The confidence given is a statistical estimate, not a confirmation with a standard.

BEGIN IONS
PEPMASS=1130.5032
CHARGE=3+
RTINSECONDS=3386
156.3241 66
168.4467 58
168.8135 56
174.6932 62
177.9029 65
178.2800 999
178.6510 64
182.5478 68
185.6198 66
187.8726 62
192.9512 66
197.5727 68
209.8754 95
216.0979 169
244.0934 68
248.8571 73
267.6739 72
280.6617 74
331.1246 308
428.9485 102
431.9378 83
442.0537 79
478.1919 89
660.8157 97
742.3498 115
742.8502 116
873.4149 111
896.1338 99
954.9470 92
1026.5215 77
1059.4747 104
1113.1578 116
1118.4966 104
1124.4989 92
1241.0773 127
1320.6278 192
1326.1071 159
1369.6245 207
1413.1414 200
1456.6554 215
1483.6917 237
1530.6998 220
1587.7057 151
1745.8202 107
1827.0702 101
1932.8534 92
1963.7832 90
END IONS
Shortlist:
1) SQDFSSSGNNNELTYYVYGDSENDIKDTVK, 90%
Bond coverage: 10 of 29
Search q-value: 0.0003
Taxon: Bacillus subtilis
Precursor neutral mass: 3388.488 Da
Order not shown by the fragments: S1-Q2, G8-T14, Y16-V17, G19-K30
Assigned peaks: 216.10: b2, 244.09: int QD, 331.12: b3, 478.19: b4, 660.82: y12^2, 742.35: y13^2, 742.85: y13^2 isotope, 873.41: y15^2, 954.95: y16^2, 1124.50: precursor-H2O^3, 1320.63: y12, 1326.11: y23^2, 1369.62: y24^2, 1413.14: y25^2, 1456.66: y26^2, 1483.69: y13, 1587.71: y28^2, 1745.82: y15

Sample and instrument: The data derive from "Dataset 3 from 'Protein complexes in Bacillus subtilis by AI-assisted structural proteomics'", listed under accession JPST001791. This sample is of Bacillus subtilis subsp. subtilis str. 168 origin. Recorded for this sample: strain: 168; material: cells, soluble proteome; treatment: in-cell crosslinking with DSSO; extract: crosslinked peptides enriched by cation exchange and size exclusion chromatography. The enzyme used for digestion was trypsin. Analysis was carried out on Orbitrap Fusion Lumos.